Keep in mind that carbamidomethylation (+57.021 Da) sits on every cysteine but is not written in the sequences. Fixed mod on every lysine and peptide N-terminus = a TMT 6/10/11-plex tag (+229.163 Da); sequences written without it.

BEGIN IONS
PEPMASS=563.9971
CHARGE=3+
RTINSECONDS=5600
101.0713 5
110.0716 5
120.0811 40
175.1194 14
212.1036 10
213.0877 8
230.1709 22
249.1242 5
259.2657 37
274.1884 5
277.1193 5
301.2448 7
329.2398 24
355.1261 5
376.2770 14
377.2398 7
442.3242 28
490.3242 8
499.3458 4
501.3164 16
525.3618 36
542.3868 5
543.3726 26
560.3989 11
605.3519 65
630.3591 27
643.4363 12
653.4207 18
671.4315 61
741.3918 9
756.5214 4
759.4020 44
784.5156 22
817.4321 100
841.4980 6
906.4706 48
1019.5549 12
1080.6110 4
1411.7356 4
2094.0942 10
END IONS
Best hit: VITQLFEENLVR (confident, 99%)
Modifications: only the fixed ones
Chemical formula: C74[13C]4H129N18[15N]O22
Calculated monoisotopic mass: 1688.9664 Da
Precursor mass error: +1.8 ppm
Explained intensity: 62%
Backbone bonds with an ion: 10 of 11
Measured neutral mass: 1688.969 Da
Stretches of unproven order: N9-L10
Annotation:
mz,ion
175.1194,y1+
274.1884,y2+
501.3164,y4+
630.3591,y5+
759.4020,y6+
906.4706,y7+
1019.5549,y8+
329.2398,b1+
442.3242,b2+
543.3726,b3+
671.4315,b4+
784.5156,b5+
741.3918,y6-H2O+
525.3618,b3-H2O+
653.4207,b4-H2O+
301.2448,a1+
643.4363,a4+
756.5214,a5+
249.1242,FE-CO internal
277.1193,FE internal
101.0713,imm(Q)
120.0811,imm(F)
230.1709,cleaved tag

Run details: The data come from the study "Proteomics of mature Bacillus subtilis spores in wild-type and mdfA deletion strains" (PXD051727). The origin of the sample is Bacillus subtilis PY79. Conditions of this sample: strain: PY79; material: mature spores; extract: high pH reversed-phase peptide fraction; fraction: 5. The digesting enzyme was trypsin. MS instrument: Orbitrap Fusion.